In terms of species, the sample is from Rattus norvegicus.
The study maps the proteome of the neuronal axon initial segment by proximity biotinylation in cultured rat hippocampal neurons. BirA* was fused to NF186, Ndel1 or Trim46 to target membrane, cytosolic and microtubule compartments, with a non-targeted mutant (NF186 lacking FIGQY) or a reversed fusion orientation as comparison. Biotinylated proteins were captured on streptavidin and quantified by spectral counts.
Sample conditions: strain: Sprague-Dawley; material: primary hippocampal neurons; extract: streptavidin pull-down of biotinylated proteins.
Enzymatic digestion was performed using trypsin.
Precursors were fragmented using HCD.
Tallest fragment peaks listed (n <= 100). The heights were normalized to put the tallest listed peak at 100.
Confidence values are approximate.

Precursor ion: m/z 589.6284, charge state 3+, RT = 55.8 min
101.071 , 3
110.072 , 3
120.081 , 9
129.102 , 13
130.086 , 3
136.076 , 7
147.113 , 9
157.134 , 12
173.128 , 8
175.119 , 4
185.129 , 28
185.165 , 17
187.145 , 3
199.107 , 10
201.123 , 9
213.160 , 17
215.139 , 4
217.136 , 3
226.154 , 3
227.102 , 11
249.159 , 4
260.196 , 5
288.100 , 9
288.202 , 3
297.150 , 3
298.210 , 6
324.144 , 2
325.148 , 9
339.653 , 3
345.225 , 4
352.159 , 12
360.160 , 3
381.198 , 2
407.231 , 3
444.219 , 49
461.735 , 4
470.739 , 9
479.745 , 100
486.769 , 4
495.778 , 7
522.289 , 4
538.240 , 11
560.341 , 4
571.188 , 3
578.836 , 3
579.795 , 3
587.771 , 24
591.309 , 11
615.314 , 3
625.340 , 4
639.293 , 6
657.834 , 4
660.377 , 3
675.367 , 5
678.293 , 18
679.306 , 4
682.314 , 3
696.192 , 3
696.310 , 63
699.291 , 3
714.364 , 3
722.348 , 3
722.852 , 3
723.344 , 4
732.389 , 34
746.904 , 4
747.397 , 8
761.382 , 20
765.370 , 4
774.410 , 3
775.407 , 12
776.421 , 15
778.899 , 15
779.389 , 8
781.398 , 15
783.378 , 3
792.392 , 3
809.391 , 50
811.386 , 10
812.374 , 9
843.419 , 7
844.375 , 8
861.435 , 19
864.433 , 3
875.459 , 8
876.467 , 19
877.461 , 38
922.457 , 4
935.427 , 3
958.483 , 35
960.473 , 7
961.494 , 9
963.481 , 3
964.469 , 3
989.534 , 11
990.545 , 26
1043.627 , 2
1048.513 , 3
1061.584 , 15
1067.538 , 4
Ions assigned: 147.113 = y1+; 260.196 = y2+; 560.341 = y5+; 675.367 = y6+; 732.389 = y7+; 861.435 = y8+; 958.483 = y9+; 479.745 = y9++; 352.159 = b3+; 538.240 = b4+; 639.293 = b5+; 696.310 = b6+; 809.391 = b7+; 129.102 = y1-H2O+; 130.086 = y1-NH3+; 843.419 = y8-H2O+; 470.739 = y9-H2O++; 678.293 = b6-H2O+; 339.653 = b6-H2O++; 781.398 = a7+; 110.072 = immonium H
Rank 1: (ac)-ATHWTGLPEGDGDKLK
Posterior probability: 0.99
Could also be: none found
Chemical formula: C78H119N21O26
Calculated monoisotopic mass: 1765.8635 Da
Mass error: -0.1 ppm
Matched intensity: 40%
Bonds covered: 11 of 15
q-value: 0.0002
Measured neutral mass: 1765.863 Da